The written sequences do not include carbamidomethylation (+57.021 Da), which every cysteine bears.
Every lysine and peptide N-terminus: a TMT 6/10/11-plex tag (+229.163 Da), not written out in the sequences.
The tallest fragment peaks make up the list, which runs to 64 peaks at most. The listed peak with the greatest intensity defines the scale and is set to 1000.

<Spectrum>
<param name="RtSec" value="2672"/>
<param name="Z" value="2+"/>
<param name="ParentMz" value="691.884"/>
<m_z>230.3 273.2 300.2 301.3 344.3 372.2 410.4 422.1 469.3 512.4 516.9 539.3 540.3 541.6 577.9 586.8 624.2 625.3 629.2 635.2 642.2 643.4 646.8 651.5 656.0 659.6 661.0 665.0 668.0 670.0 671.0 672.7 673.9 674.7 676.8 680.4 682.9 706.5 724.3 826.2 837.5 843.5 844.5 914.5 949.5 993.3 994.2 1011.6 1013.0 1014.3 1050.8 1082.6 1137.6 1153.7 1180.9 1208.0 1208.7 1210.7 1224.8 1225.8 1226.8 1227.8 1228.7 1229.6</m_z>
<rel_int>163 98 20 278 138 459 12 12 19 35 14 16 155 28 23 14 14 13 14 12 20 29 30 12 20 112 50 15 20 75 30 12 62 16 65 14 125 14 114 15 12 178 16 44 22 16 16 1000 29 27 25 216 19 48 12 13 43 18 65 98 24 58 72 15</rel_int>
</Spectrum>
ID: AAPAPSPQTSAR (high)
Mods: only the fixed ones | Molecular formula: C56[13C]4H100N17[15N]O19 | Calculated mass: 1381.7517 Da | Measured neutral mass: 1381.753 Da | Order not fixed by the main ion series: P5-S6, P7-Q8, S10-A11
Peak assignments: 659.6 [y6], 843.5 [y8], 914.5 [y9], 1011.6 [y10], 1082.6 [y11], 301.3 [b1], 372.2 [b2], 540.3 [b4], 724.3 [b6], 949.5 [b8], 1050.8 [b9], 1208.7 [b11], 642.2 [y6-NH3], 273.2 [a1], 344.3 [a2], 512.4 [a4], 682.9 [prec-H2O++], 844.5 [y8 iso1]

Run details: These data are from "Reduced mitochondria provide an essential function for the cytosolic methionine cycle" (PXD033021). The sample originates from Paratrimastix pyriformis. Sample details: material: cells; tmt channels: differential centrifugation subcellular fractions (LOPIT). Proteins were subjected to digestion with trypsin. Instrument: Orbitrap Fusion (fragmentation by CID). Fragment m/z values are accurate only to about 0.5.